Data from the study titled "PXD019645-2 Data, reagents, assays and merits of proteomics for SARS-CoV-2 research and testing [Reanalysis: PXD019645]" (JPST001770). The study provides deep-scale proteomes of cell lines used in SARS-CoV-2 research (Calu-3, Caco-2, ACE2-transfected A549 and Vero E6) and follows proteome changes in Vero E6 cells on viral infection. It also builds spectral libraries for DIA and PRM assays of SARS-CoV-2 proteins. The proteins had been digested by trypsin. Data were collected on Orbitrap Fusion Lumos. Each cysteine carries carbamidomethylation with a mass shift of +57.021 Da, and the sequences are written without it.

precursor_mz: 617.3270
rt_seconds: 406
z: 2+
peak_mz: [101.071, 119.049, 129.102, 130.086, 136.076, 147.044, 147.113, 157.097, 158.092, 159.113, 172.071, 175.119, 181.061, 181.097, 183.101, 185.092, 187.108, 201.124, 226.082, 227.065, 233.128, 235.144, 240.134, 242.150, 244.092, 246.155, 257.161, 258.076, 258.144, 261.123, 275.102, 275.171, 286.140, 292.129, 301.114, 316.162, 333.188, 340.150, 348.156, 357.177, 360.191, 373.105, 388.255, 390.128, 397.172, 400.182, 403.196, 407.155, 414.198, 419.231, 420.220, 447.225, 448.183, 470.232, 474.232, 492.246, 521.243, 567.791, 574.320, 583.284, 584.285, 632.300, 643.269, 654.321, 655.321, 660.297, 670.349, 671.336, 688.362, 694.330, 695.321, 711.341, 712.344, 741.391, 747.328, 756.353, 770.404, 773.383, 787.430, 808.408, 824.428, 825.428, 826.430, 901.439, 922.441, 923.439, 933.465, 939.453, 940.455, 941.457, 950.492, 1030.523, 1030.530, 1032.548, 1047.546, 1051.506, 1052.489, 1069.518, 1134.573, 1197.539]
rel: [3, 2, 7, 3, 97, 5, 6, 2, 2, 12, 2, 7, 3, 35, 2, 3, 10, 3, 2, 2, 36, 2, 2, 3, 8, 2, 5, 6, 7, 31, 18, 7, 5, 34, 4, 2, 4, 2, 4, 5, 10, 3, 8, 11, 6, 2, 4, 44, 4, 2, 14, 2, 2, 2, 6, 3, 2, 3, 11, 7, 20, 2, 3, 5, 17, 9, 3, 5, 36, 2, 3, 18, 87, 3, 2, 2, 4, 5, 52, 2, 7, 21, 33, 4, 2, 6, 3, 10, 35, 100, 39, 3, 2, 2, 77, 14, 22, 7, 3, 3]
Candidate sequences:
1. VSPYVNGEIQK - near certain
Mods: none | Formula: C55H88N14O18
Labelled peaks:
- imm. Q, 101.071
- y1-H2O, 129.102
- y1-NH3, 130.086
- imm. Y, 136.076
- y1, 147.113
- internal SP-CO, 157.097
- a2, 159.113
- internal NG, 172.071
- internal SP, 185.092
- b2, 187.108
- internal PY-CO, 233.128
- internal IQ, 242.150
- y2-H2O, 257.161
- y2-NH3, 258.144
- internal PY, 261.123
- y2, 275.171
- internal NGE, 301.114
- internal SPY, 348.156
- internal PYV, 360.191
- y3, 388.255
- internal VNGE, 400.182
- internal NGEI, 414.198
- a4, 419.231
- b4, 447.225
- internal PYVN, 474.232
- y10++, 567.791
- y5, 574.320
- internal PYVNGE, 660.297
- y6-H2O, 670.349
- y6-NH3, 671.336
- y6, 688.362
- y7-NH3, 770.404
- y7, 787.430
- y8-NH3, 933.465
- y8, 950.492
- y9-NH3, 1030.523
- y9, 1047.546
- y10, 1134.573